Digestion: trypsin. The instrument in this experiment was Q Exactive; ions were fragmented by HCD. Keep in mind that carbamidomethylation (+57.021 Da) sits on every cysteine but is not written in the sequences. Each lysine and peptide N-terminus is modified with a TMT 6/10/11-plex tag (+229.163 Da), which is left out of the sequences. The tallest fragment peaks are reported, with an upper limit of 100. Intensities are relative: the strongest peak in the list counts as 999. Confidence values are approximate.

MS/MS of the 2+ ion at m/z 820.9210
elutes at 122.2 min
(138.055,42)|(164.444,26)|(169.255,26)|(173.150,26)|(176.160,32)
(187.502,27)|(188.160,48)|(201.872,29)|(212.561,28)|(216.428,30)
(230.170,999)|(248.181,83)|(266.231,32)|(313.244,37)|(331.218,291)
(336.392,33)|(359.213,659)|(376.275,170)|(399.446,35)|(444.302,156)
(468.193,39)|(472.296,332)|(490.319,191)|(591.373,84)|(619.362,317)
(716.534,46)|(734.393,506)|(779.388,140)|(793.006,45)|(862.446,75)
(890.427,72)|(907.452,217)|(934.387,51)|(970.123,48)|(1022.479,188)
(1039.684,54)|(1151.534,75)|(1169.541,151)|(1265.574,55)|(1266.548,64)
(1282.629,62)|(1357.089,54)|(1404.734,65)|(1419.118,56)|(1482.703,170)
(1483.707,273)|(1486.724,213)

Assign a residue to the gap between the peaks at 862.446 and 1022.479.
A difference of 160.033 is observed; it matches cysteine (C) with carbamidomethylation, residue mass 160.031.

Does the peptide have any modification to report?
No.

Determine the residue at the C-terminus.
Lysine, i.e. K.

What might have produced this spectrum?
ELFDQCENK
Conf.: near certain, 99%
Next best: none close

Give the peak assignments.
intact tag (230.170), a(1) (331.218), b(1) (359.213), y(1) (376.275), a(2) (444.302), b(2) (472.296), y(2) (490.319), a(3) (591.373), b(3) (619.362), b(4) (734.393), y(4) (779.388), b(5) (862.446), y(5)-NH3 (890.427), y(5) (907.452), b(6) (1022.479), b(7) (1151.534), y(7) (1169.541), b(8) (1265.574), y(8) (1282.629)

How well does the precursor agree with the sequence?
By calculation the m/z is 820.9214, which means an error of -0.4 ppm.